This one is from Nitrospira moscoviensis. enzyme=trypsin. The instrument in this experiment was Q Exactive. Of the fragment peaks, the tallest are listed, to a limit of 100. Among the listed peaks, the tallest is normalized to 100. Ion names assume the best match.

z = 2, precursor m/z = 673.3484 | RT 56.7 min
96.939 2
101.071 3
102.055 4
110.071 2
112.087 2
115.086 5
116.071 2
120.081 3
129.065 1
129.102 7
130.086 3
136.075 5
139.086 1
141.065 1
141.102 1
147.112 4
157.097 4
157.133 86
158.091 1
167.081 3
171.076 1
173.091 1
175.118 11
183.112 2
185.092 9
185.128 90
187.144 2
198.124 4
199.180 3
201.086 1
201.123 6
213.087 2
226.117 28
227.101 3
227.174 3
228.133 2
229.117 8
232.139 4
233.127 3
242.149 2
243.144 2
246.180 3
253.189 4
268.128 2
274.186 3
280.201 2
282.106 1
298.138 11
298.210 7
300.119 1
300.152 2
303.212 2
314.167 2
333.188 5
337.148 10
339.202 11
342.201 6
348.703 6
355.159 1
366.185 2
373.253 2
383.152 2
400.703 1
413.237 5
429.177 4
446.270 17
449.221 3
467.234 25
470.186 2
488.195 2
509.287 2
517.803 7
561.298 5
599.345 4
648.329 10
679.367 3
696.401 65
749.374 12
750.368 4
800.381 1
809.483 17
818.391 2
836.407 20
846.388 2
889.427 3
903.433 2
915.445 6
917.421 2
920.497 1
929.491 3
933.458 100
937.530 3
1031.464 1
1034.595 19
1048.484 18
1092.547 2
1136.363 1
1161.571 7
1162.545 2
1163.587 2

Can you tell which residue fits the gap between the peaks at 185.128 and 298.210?
Here the gap is 113.082, a match for leucine or isoleucine (L/I) with its residue mass of 113.084.

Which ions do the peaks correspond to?
- y1, 175.12
- y2, 232.14
- y3, 333.19
- y4, 446.27
- y5, 561.30
- y6, 648.33
- y7, 749.37
- y8, 836.41
- y9, 933.46
- y9^2+, 467.23
- y10, 1048.48
- y11, 1161.57
- b2, 185.13
- b3, 298.21
- b4, 413.24
- y1-NH3, 158.09
- y7-H2O^2+, 366.19
- y8-H2O, 818.39
- y9-H2O, 915.45
- y10-NH3, 1031.46
- b3-H2O, 280.20
- a2, 157.13
- int PS-CO, 157.10
- int PS-H2O, 167.08
- int PS, 185.09
- int LL-CO, 199.18
- int LD-CO, 201.12
- int DP, 213.09
- int LL, 227.17
- int LD, 229.12
- int DPS-H2O, 282.11
- int DPS, 300.12
- int LLD, 342.20
- int PSTSD, 488.20
- Imm-R-NH3, 112.09

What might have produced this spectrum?
ALLDPSTSDLTGR
Probability correct: 99%

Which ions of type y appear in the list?
y1, y2, y3, y4, y5, y6, y7, y8, y9, y10 and y11.

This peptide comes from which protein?
Squalene--hopene cyclase (shc, A0A0K2G895), residues 512 to 524.

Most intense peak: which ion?
You are looking at y9 at m/z 933.458, which corresponds to the last 9 residues (PSTSDLTGR), charge 1+.